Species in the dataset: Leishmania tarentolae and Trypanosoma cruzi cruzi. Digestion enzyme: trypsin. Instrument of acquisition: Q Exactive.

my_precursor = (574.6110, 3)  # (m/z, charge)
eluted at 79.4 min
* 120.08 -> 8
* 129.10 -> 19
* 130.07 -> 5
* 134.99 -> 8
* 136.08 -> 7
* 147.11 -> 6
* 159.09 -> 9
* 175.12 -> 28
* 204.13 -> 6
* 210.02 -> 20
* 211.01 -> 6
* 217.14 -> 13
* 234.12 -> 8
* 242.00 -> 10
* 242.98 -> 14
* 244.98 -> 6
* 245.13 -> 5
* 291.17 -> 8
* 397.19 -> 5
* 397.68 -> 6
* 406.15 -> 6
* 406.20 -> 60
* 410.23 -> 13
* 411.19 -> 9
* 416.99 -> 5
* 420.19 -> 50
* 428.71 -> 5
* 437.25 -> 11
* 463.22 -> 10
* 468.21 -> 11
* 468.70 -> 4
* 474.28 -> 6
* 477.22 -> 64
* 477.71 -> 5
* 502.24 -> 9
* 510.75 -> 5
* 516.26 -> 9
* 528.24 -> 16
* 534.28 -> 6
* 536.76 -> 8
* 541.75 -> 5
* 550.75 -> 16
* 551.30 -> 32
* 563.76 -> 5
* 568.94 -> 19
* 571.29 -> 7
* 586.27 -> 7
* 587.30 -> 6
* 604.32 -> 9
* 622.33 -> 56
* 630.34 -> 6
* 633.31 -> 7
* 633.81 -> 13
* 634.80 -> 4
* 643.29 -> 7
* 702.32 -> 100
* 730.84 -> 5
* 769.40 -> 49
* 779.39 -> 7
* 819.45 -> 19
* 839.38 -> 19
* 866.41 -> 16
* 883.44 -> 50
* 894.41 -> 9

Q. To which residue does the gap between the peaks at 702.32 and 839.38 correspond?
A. The separation is 137.06, consistent with histidine (H) at residue mass 137.06.

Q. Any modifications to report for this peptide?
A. No modifications to list.

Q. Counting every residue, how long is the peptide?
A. It contains 14 residues.

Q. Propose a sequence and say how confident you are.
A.
  MLRDADHNFANYVR, secure

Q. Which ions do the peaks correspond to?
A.
- 120.08: imm(F)
- 136.08: imm(Y)
- 175.12: y1
- 217.14: a2
- 245.13: b2
- 411.19: b7-H2O++
- 420.19: b7++
- 437.25: y3
- 468.21: b8-H2O++
- 468.70: b8-NH3++
- 477.22: b8++
- 502.24: y8-NH3++
- 510.75: y8++
- 516.26: b4
- 541.75: b9-H2O++
- 550.75: b9++
- 551.30: y4
- 568.94: precursor-NH3+++
- 586.27: b10++
- 587.30: b5
- 622.33: y5
- 643.29: b11++
- 702.32: b6
- 730.84: y12-NH3++
- 769.40: y6
- 839.38: b7
- 866.41: y7-NH3
- 883.44: y7

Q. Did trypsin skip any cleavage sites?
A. It contains 1, located after R3.

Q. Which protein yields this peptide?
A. Uncharacterized protein (C3747_28g79, A0A2V2X490, Trypanosoma cruzi), residues 404 to 417 (shared; other genes: 1).